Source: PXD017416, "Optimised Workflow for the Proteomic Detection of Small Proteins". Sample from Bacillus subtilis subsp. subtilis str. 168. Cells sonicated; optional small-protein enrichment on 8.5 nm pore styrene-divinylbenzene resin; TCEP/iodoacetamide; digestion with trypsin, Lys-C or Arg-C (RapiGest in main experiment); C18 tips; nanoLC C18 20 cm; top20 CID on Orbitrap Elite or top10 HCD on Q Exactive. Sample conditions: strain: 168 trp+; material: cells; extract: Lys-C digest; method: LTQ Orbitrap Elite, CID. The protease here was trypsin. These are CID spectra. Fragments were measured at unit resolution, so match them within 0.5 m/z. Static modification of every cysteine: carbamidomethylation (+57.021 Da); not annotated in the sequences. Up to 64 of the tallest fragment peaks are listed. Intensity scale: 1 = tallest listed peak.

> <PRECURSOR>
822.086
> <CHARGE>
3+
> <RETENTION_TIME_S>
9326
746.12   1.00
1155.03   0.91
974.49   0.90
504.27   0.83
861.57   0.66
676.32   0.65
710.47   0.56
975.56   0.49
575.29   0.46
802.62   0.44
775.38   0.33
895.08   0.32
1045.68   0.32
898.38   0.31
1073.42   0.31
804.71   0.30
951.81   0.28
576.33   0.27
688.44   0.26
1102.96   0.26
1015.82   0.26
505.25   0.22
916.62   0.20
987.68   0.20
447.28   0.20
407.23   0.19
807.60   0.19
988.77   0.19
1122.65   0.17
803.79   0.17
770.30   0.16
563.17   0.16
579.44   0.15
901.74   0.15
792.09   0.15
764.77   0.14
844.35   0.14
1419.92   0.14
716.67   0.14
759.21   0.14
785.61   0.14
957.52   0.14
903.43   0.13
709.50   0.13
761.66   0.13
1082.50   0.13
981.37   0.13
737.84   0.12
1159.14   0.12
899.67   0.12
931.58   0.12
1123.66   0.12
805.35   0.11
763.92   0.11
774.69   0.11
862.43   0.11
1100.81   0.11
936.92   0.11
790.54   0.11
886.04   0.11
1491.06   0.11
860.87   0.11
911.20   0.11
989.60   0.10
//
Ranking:
#1 [+43.0058]-IYDQLNAIAPTVFAESLAGNWK [85%]
Modifications: carbamylation on the N-terminus
Calculated monoisotopic mass: 2463.2434 Da
Matched intensity: 64%
Bond coverage: 16 of 21
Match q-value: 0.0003
Protein: Probable siderophore-binding lipoprotein YfiY (yfiY, O31567)
Location: 130-151
Precursor neutral mass: 2463.236 Da
Stretches of unproven order: P10-V12, A14-E15, N20-K22
Marked peaks:
y14^2 746.12
y21^2 1155.03
b8 974.49
y4 504.27
b7 861.57
b5 676.32
y13^2 710.47
y9 975.56
y5 575.29
y15^2 802.62
y7 775.38
y17^2 895.08
b9 1045.68
y20^2 1073.42
y18^2 951.81
y6 688.44
y19^2 1015.82
y4 isotope 505.25
y3 447.28
a3 407.23
y10 1122.65
b8-NH3 or y9-H2O 957.52
b18^2 981.37
y10 isotope 1123.66
b7 isotope 862.43
b6 790.54